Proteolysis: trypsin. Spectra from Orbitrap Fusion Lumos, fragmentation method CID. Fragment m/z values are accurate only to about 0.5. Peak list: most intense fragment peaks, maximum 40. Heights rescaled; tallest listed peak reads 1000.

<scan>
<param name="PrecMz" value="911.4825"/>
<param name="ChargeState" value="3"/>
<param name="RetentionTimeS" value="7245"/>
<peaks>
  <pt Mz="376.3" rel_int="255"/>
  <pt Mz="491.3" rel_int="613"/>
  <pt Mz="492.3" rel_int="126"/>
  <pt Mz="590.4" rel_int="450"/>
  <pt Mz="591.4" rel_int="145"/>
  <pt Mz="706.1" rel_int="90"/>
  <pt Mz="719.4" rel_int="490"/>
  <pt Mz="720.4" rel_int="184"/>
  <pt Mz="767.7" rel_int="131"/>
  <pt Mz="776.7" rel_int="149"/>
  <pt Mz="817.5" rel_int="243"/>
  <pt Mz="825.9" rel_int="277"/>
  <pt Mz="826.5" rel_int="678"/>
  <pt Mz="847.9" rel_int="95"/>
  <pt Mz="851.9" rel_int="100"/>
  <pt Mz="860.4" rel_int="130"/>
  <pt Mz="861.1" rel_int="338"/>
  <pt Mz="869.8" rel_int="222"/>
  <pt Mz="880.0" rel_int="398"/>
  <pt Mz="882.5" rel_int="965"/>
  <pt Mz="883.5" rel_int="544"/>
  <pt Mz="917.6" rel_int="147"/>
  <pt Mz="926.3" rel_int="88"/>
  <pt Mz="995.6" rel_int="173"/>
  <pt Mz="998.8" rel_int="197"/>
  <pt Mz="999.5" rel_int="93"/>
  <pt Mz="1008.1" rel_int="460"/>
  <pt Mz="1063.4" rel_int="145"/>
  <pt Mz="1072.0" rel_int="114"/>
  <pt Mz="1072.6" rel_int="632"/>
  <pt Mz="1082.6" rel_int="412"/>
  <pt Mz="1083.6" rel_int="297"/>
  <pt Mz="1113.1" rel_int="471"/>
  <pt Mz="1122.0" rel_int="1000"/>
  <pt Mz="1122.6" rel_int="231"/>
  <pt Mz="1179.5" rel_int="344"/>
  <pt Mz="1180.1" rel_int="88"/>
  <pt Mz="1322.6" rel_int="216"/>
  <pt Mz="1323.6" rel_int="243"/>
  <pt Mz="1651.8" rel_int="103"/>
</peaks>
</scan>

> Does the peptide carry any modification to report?
Yes, it has a TMT 6/10/11-plex tag on K22.

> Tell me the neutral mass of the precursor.
2731.426 Da, i.e. (m/z − 1.00728) × 3.

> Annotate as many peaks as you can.
y1 +K[TMT6plex]: 376.3
y2 +D: 491.3
y3 +V: 590.4
y4 +E: 719.4
y5 +Y: 882.5
y6 +I: 995.6
y7 +S: 1082.6
y10^2 +TQV: 706.1
b10: 1122.6
b12 +SI: 1322.6
b14^2 +TQ: 776.7
b15^2 +V: 825.9
b16^2 +S: 869.8
b17^2 +I: 926.3
b19^2 +YE: 1072.0
b20^2 +V: 1122.0
b21^2 +D: 1179.5
b14-18^2: 767.7
b16-18^2: 860.4
b18-18^2: 998.8
b19-18^2 or b19-17^2: 1063.4
y2 iso1: 492.3
y3 iso1: 591.4
y4 iso1: 720.4
y5 iso1: 883.5
y7 iso1: 1083.6

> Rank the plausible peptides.
NTALETLHQNSITQVSIYEVDK[TMT6plex], 0.99

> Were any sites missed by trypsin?
The peptide contains none.

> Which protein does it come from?
Actin-related protein 2/3 complex subunit 1A (ARPC1A, Q92747), residues 316 to 337.

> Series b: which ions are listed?
b10, b12, b14, b15, b16, b17, b19, b20 and b21.